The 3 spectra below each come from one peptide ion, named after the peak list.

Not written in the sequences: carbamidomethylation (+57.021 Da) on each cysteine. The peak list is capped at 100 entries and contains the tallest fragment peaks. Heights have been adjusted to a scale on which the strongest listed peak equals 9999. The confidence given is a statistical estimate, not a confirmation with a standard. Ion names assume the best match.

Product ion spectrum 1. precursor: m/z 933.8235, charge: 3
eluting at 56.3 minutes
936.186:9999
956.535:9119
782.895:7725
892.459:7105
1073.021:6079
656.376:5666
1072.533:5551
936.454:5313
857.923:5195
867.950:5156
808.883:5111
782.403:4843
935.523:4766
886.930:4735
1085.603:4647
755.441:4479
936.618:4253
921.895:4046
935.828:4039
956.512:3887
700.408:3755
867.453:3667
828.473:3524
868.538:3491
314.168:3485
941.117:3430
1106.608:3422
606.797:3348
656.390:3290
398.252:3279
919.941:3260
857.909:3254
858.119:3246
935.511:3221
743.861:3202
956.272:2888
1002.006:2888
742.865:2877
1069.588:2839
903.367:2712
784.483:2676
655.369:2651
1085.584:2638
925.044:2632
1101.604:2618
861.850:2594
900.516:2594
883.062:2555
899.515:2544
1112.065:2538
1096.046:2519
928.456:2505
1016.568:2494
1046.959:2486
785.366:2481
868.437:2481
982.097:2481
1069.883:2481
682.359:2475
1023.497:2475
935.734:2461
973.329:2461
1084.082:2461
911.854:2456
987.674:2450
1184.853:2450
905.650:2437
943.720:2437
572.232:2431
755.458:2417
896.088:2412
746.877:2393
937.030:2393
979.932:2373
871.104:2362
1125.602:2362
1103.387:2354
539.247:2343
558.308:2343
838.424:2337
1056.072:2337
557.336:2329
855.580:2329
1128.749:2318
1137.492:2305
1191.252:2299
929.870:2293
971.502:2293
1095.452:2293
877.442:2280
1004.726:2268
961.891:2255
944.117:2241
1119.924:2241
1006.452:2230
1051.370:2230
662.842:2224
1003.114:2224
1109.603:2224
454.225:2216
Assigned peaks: 656.39 y6 | 755.46 y7 +V | 868.54 y8 +I | 1085.60 y10 +GC | 662.84 b12 2+ | 742.87 b13 2+ +C | 857.92 b15 2+ +MV | 1072.53 b19 2+ | 886.93 y16-H2O 2+ | 877.44 b16-H2O 2+ | 1112.07 b20-H2O 2+ | 1073.02 b19 2+ M+1
Candidate sequences:
1) VAEVFHGRLAMLCMVGCIVPELLGK (confidence 90%)
Error: +0.7 ppm

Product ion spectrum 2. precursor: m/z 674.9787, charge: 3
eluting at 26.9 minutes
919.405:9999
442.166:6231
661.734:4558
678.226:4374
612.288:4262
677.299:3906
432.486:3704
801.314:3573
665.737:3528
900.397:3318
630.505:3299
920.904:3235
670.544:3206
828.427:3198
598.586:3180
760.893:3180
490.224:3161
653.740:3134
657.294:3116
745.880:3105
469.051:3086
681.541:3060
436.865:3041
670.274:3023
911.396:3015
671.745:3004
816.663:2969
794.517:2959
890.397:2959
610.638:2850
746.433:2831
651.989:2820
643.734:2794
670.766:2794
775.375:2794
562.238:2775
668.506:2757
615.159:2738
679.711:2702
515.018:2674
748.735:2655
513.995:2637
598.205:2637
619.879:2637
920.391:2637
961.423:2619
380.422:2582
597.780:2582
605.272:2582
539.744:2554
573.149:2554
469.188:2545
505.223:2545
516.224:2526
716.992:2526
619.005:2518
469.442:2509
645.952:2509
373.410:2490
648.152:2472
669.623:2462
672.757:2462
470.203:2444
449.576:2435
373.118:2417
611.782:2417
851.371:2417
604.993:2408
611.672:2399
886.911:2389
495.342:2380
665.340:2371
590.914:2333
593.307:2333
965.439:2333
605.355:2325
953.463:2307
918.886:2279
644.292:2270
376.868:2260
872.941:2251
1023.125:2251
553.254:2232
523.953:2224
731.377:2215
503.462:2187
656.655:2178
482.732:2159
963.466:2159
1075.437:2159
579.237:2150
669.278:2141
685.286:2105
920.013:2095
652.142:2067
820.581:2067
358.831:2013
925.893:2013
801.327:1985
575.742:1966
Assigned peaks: 670.27 y5 | 801.33 y6 +M | 685.29 y11 2+ | 918.89 y16 2+ | 645.95 y17 3+ +V | 505.22 b10 2+ | 562.24 b11 2+ +N | 611.78 b12 2+ +V | 677.30 b13 2+ +M | 851.37 b16 2+ +FNS | 920.39 b9-H2O | 553.25 b11-H2O 2+ | 669.28 precursor-NH3 3+ | 669.62 precursor-NH3 3+ M+1
Candidate sequences:
1) SVGTTAHHFANVMFNSM(+15.99)R (confidence 90%)
Error: -2.8 ppm; Protein: Beta-1,3-glucan phosphorylase (P1, A0A8D4WWT7)

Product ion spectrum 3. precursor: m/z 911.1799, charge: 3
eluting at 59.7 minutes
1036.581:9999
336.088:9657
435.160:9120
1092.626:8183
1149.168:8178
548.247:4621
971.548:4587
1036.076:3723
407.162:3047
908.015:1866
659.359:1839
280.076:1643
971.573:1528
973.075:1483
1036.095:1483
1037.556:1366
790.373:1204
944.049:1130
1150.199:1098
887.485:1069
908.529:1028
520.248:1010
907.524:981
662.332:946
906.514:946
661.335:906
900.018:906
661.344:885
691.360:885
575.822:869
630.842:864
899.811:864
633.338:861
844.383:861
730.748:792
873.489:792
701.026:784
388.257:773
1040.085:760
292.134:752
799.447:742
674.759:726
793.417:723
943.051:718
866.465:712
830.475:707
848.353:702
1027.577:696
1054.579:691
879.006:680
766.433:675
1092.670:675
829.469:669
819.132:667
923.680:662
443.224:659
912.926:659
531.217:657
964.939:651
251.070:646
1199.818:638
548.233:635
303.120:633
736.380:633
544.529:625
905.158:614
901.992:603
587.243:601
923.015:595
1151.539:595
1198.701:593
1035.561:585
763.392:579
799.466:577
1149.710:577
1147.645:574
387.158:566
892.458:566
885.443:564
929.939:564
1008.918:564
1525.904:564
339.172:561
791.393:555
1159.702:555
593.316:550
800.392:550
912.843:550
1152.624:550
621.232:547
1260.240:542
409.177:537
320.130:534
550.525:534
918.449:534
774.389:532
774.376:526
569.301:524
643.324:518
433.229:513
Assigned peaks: 659.36 y6 | 774.39 y7 +D | 887.49 y8 +I | 1147.65 y10 +FI | 630.84 y11 2+ +L | 829.47 y15 2+ | 879.01 y16 2+ +V | 907.52 y17 2+ +G | 943.05 y18 2+ +A | 971.57 y19 2+ +G | 1036.10 y20 2+ +E | 1092.63 y21 2+ +I | 1149.17 y22 2+ +L | 1198.70 y23 2+ +V | 799.47 y23 3+ | 548.25 b5 | 661.34 b6 +I | 790.37 b7 +E | 918.45 b9 +GA | 736.38 b15 2+ | 866.47 b17 2+ +LF | 923.02 b18 2+ +I | 1027.58 y20-NH3 2+ | 643.32 b6-H2O | 905.16 precursor-H2O 3+ | 908.02 y17 2+ M+1 | 908.53 y17 2+ M+2
Candidate sequences:
1) DYGVLIEGAGVALRGLFIIDGEGKLR (confidence 99%)
Error: +4.0 ppm; Protein: thioredoxin-dependent peroxiredoxin (prx1, W8VZ53)

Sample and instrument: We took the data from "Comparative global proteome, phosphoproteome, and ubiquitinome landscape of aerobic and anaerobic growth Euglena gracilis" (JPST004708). Sample: Euglena gracilis. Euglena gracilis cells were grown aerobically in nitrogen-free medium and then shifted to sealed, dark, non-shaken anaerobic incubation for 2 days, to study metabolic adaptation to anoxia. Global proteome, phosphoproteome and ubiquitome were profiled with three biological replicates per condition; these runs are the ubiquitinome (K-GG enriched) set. Sample conditions: strain: NIES-48; material: cells; treatment: anaerobic (sealed, dark, no shaking, 2 days); medium: nitrogen-free modified Cramer-Myers medium pH 3.5; extract: K-epsilon-GG ubiquitin remnant peptide enrichment; method: timsTOF HT, 60 min gradient, DDA. Proteolysis: trypsin.